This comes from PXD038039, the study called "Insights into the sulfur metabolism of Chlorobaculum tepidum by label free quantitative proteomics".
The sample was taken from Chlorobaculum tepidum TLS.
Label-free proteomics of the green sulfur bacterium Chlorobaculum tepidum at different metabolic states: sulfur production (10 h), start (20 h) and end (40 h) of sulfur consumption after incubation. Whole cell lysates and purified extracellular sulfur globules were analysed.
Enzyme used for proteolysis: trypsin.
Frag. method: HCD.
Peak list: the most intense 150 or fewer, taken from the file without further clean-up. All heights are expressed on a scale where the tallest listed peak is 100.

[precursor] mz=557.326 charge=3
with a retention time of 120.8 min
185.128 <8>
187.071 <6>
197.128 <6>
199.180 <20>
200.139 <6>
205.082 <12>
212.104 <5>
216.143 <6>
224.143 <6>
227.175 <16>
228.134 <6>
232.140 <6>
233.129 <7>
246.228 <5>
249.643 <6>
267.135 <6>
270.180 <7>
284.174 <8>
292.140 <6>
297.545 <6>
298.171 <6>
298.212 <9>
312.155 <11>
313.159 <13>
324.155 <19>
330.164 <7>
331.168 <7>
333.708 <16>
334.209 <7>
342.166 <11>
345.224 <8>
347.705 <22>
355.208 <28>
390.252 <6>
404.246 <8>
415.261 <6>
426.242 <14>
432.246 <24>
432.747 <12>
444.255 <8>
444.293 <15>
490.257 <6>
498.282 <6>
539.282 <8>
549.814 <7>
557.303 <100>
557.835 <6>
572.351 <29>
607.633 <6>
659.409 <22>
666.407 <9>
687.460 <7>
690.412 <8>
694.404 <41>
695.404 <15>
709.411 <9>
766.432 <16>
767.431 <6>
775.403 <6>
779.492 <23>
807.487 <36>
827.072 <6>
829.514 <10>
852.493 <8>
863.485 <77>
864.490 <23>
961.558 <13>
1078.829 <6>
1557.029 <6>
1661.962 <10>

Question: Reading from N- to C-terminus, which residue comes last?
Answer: Arginine [R].

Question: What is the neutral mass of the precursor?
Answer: Take the m/z, subtract 1.00728, multiply what remains by 3, and you get 1668.956 Da.

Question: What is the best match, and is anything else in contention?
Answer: PPRFPVIPGHQVIGR (99%)

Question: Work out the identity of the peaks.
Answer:
y2 232.14
y3 345.22
y4 444.29
y5 572.35
y6 709.41
y6++ 355.21
y7 766.43
y8 863.49
y8++ 432.25
b4 498.28
b4++ 249.64
b5++ 298.17
b6 694.40
b6++ 347.71
b7 807.49
b7++ 404.25
b9 961.56
b10++ 549.81
a6 666.41
a7 779.49
int(PV) 197.13
int(QV-CO) 200.14
int(QV) 228.13
int(VIG) 270.18
int(PGH) 292.14
y8++ iso1 432.75
b6 iso1 695.40
y7 iso1 767.43
y8 iso1 864.49

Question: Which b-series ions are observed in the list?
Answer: b4, b5, b6, b7, b9 and b10.

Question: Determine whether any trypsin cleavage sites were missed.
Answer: 1: after R3.

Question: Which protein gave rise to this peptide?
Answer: Alcohol dehydrogenase, zinc-containing (CT1275, Q8KCY2), residues 54 to 68.